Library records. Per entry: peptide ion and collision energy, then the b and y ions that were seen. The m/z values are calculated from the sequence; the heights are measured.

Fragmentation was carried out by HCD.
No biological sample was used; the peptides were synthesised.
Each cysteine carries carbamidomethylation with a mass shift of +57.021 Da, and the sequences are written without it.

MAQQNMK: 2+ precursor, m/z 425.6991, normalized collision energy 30
719.3505 100 <y6> | 648.3134 57 <y5> | 147.1128 54 <y1> | 520.2548 23 <y4> | 392.1962 17 <y3> | 203.0849 15 <b2>

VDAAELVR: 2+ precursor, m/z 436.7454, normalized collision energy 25
658.3882 100 <y6> | 773.4152 72 <y7> | 215.1026 51 <b2> | 516.3140 36 <y4> | 587.3511 36 <y5> | 286.1397 17 <b3> | 387.2714 13 <y3> | 175.1190 5 <y1> | 274.1874 5 <y2> | 357.1768 3 <b4>
329.6978 3 <y6++> | 599.3035 1 <b6> | 294.1792 1 <y5++> | 486.2195 1 <b5> | 387.2112 1 <y7++> | 698.3719 1 <b7> | 258.6606 1 <y4++>

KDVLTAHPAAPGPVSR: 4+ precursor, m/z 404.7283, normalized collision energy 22
502.7798 100 <b10++> | 579.8170 73 <b12++> | 229.6397 55 <y4++> | 458.2722 30 <y4> | 361.2194 30 <y3> | 515.2936 20 <y5> | 262.1510 20 <y2> | 580.8122 18 <y12++> | 467.2613 16 <b9++> | 306.6768 11 <y6++>
765.4254 5 <b7> | 494.7698 3 <y10++> | 175.1190 3 <y1> | 383.2163 2 <b7++> | 612.3464 2 <y6> | 637.3542 2 <y13++> | 343.1976 1 <b3> | 628.3665 1 <b6> | 551.3062 1 <b11++> | 426.2403 1 <y9++>
933.5153 1 <b9> | 244.1292 1 <b2> | 1004.5524 1 <b10> | 386.8804 1 <b12+++> | 456.2816 1 <b4> | 431.7427 1 <b8++> | 367.8732 1 <b11+++> | 557.3293 1 <b5> | 481.2648 1 <b15+++> | 530.2883 1 <y11++>
683.3835 1 <y7> | 851.4734 1 <y9> | 342.1954 1 <y7++> | 258.1505 1 <y5++> | 419.2313 1 <b13+++>

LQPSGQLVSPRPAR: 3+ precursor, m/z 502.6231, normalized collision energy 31
632.8597 100 <y12++> | 584.3333 10 <y11++> | 242.1499 9 <b2> | 540.8173 4 <y10++> | 175.1190 1 <y1> | 666.3751 1 <b13++> | 448.2773 1 <y8++> | 343.2088 1 <y3> | 483.2562 1 <b5> | 683.3947 1 <y6>
391.7352 1 <y7++> | 342.2010 1 <y6++> | 512.3065 1 <y9++> | 582.3302 1 <b11++> | 782.4631 1 <y7> | 596.3627 1 <y5> | 339.2027 1 <b3> | 895.5472 1 <y8> | 696.8890 1 <y13++> | 1167.6593 1 <y11>

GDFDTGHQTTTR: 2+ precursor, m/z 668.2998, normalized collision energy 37
606.3206 100 <y5> | 800.4009 95 <y7> | 901.4486 69 <y8> | 743.3795 62 <y6> | 1016.4756 55 <y9> | 478.2620 55 <y4> | 372.1934 33 <y6++> | 175.1190 32 <y1> | 582.2756 22 <y10++> | 451.2279 22 <y8++>
377.2143 17 <y3> | 508.7414 16 <y9++> | 400.7041 15 <y7++> | 173.0557 13 <b2> | 320.1241 12 <b3> | 276.1666 11 <y2> | 639.7891 8 <y11++> | 730.2791 7 <b7> | 1163.5439 6 <y10> | 435.1510 6 <b4>

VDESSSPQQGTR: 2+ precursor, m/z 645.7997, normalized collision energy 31
686.3580 100 <y6> | 215.1026 49 <b2> | 860.4221 48 <y8> | 947.4541 48 <y9> | 773.3900 47 <y7> | 344.1452 20 <b3> | 1076.4967 20 <y10> | 333.1881 18 <y3> | 1191.5237 15 <y11> | 343.6826 13 <y6++>
461.2467 12 <y4> | 431.1772 9 <b4> | 175.1190 5 <y1> | 589.3052 5 <y5> | 387.1987 4 <y7++> | 276.1666 3 <y2> | 538.7520 3 <y10++> | 474.2307 2 <y9++> | 596.2654 2 <y11++> | 605.2413 2 <b6>
958.4113 1 <b9> | 518.2093 1 <b5>

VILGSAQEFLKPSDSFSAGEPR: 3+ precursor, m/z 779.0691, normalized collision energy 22
1062.0238 100 <y20++> | 213.1598 71 <b2> | 1005.4818 53 <y19++> | 575.2622 16 <y11++> | 326.2438 16 <b3> | 639.3097 13 <y12++> | 976.9711 11 <y18++> | 1149.5171 9 <y11> | 897.9365 9 <y16++> | 616.3049 7 <y6>
933.4550 7 <y17++> | 272.1717 7 <y2> | 458.2358 6 <y4> | 1058.5880 6 <b10> | 833.9072 6 <y15++> | 769.3859 5 <y14++> | 695.8517 4 <y13++> | 529.2729 4 <y5> | 383.2653 3 <b4> | 850.4053 3 <y8>
1118.5659 3 <y21++> | 945.5040 3 <b9> | 763.3734 2 <y7> | 1186.6830 2 <b11> | 541.3344 2 <b6> | 798.4356 2 <b8> | 470.2973 1 <b5> | 939.4858 1 <b18++> | 965.4323 1 <y9> | 1052.4644 1 <y10>
743.4010 1 <b14++> | 401.2143 1 <y3> | 1277.6121 1 <y12> | 669.3930 1 <b7> | 967.9965 1 <b19++> | 593.8452 1 <b11++> | 860.4512 1 <b16++> | 175.1190 1 <y1>

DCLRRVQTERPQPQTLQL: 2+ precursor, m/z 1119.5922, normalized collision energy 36
1062.0787 100 <y17++> | 1054.0449 62 <b17++> | 1080.6160 42 <y9> | 699.4036 21 <y6> | 924.5149 12 <y8> | 545.2501 12 <b4> | 925.5214 10 <y15++> | 276.0649 10 <b2> | 982.0634 9 <y16++> | 847.4708 8 <y14++>
260.1605 8 <y2> | 882.9498 7 <b14++> | 770.3940 5 <b12++> | 1158.5684 4 <b9> | 1310.7063 4 <y11> | 701.3511 4 <b5> | 990.0156 4 <b16++>

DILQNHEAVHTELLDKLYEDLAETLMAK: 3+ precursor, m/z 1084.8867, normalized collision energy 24
985.5208 100 <b17++> | 763.4019 96 <y7> | 928.9787 64 <b16++> | 1396.7029 63 <y12> | 1283.6188 61 <y11> | 762.9025 59 <y13++> | 218.1499 53 <y2> | 1120.5554 51 <y10> | 864.9312 49 <b15++> | 850.4053 46 <b7>
1048.5452 43 <y18++> | 1131.5737 42 <b19++> | 147.1128 40 <y1> | 1020.5109 40 <b9> | 349.1904 37 <y3> | 694.3337 36 <b12++> | 991.5129 36 <y9> | 750.8757 34 <b13++> | 876.4859 33 <y8> | 721.3628 29 <b6>
933.5001 27 <y16++> | 229.1183 27 <b2> | 692.3647 26 <y6> | 1392.1997 24 <y24++> | 1258.6174 23 <b11> | 807.4177 23 <b14++> | 1639.8247 22 <y14> | 584.3038 22 <b5> | 921.4424 21 <b8> | 438.7466 12 <y8++>